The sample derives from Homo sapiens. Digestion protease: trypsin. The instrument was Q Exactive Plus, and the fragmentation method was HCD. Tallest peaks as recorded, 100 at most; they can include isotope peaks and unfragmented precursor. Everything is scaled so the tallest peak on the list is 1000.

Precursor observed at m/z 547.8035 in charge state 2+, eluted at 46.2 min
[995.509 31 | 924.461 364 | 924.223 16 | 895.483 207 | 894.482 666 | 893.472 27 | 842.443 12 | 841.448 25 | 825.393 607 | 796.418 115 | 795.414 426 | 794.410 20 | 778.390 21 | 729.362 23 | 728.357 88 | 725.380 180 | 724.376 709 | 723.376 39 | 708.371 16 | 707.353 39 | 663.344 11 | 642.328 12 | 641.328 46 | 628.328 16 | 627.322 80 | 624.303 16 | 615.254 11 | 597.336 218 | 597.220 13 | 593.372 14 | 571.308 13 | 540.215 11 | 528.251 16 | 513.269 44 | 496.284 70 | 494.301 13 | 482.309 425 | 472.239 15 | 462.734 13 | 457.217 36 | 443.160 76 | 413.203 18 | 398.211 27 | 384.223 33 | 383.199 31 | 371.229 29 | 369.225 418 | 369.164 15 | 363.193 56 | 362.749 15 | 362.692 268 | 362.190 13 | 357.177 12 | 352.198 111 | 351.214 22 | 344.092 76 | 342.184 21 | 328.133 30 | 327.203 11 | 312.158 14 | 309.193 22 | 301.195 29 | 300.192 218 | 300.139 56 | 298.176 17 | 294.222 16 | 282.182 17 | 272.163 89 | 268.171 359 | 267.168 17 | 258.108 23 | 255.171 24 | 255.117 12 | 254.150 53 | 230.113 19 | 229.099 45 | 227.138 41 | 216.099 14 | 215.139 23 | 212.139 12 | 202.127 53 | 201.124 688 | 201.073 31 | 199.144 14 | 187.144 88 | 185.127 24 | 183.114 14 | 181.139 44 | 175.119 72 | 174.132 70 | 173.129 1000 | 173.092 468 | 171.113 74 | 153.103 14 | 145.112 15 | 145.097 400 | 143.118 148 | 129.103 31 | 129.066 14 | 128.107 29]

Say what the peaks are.
- 143.118: internal-VA-CO
- 171.113: internal-VA
- 173.129: a2+
- 174.132: a2+ M+1
- 181.139: y1+
- 183.114: b2-H2O+
- 199.144: internal-VV
- 201.124: b2+
- 202.127: b2+ M+1
- 229.099: internal-PM
- 268.171: y2+
- 282.182: b3-H2O+
- 300.139: internal-APM
- 300.192: b3+
- 301.195: b3+ M+1
- 342.184: internal-PML
- 362.692: y6++
- 363.193: y6++ M+1
- 371.229: b4+
- 383.199: y3+
- 398.211: y7++
- 496.284: y4+
- 627.322: y5+
- 628.328: y5+ M+1
- 707.353: y6-NH3+
- 724.376: y6+
- 725.380: y6+ M+1
- 778.390: y7-NH3+
- 795.414: y7+
- 796.418: y7+ M+1
- 894.482: y8+
- 895.483: y8+ M+1

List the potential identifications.
  TVVAPMLDSR(+6), probability 99%

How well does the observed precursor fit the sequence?
From the calculated m/z, 547.8021, an error of +2.5 ppm follows.

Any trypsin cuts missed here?
None were missed.

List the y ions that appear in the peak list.
y1, y2, y3, y4, y5, y6, y7 and y8.

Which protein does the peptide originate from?
Procollagen galactosyltransferase 1 (COLGALT1, Q8NBJ5), residues 186 to 195.